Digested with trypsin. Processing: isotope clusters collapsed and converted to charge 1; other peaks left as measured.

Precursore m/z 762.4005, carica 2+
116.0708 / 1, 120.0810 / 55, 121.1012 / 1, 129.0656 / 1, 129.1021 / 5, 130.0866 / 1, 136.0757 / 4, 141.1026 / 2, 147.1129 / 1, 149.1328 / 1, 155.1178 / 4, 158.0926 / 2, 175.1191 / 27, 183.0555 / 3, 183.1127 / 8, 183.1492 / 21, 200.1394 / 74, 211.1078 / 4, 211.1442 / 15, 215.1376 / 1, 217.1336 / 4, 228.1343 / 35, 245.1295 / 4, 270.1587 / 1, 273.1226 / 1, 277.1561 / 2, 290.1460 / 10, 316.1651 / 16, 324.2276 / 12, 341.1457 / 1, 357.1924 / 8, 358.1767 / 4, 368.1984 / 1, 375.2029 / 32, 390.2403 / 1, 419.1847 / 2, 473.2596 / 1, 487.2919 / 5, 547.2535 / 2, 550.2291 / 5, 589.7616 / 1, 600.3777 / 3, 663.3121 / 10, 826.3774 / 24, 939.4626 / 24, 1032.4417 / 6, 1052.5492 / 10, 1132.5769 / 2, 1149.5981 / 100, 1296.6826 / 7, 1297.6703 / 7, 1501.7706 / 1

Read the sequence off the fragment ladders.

A neutral mass of 1522.786 Da follows from the precursor at m/z 762.4005 with charge 2+.

y ions in order from the C-terminus, measured from water plus a proton (19.018):
y1 175.1191: +156.1013 = R
y2 290.1460: +115.0269 = D
y3 419.1847: +129.0387 = E
y4 550.2291: +131.0444 = M
y5 663.3121: +113.0830 = L/I
y6 826.3774: +163.0653 = Y
y7 939.4626: +113.0852 = L/I
y8 1052.5492: +113.0866 = L/I
y9 1149.5981: +97.0489 = P
Beyond the last y ion, up to the whole peptide (MH+): 374.20 = a stretch that the mass alone does not identify

Reading the b ions from the N-terminus, with a proton (1.007) as the start:
b2 228.1343: +227.1270 = a gap, perhaps A + R, or L/I + N, or Q + V
b3 375.2029: +147.0686 = F

Partial sequence: [gap 227.1270]FPLLYLMEDR. Leu and Ile weigh the same, so both are written L.

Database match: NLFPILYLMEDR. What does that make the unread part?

- NL: calculated 227.127, observed 227.1270
The whole peptide comes to 1522.785 Da, against 1522.786 measured.

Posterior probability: 99%
Marked peaks:
175.1191,y1
290.1460,y2
419.1847,y3
550.2291,y4
663.3121,y5
826.3774,y6
939.4626,y7
1052.5492,y8
1149.5981,y9
228.1343,b2
375.2029,b3
158.0926,y1-NH3
273.1226,y2-NH3
1132.5769,y9-NH3
211.1078,b2-NH3
357.1924,b3-H2O
358.1767,b3-NH3
200.1394,a2
183.1492,internal PI-CO
211.1442,internal PI
217.1336,internal FP-CO
245.1295,internal FP
277.1561,internal LY
324.2276,internal PIL
390.2403,internal ILY
487.2919,internal PILY
600.3777,internal PILYL
120.0810,F immonium
136.0757,Y immonium